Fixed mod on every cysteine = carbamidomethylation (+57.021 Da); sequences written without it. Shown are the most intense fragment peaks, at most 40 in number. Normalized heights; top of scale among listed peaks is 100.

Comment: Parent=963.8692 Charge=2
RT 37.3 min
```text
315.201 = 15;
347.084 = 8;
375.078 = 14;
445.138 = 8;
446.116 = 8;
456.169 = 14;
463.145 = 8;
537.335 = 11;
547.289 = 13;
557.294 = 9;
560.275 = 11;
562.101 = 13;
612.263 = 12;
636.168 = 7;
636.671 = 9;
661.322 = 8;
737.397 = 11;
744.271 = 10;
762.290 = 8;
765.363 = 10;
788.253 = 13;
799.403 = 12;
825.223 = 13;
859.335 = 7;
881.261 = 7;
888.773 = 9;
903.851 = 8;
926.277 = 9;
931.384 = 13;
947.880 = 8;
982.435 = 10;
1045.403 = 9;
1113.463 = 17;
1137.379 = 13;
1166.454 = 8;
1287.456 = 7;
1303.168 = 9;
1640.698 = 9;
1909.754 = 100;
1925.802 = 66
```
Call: M[+15.9949]EDAGMYYCETAEQGR (good, 85%); or none of these (speculative, 15%)
Formula: C77H115N21O31S3
Precursor mass error: +0.4 ppm
Backbone bonds with an ion: 4 of 15
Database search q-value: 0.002
Neutral mass: 1925.724 Da
Order not shown by the fragments: M1-A4, G5-Y7, Y8-E10, A12-R16
Peak assignments:
m/z 560.275: y5+
m/z 661.322: y6+
m/z 1113.463: y9+
m/z 463.145: b4+
m/z 445.138: b4-H2O+
m/z 456.169: b5-CH4SO+

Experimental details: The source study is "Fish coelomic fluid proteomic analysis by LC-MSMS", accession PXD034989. Proteolytic enzyme: trypsin. The measurements were made on timsTOF Pro.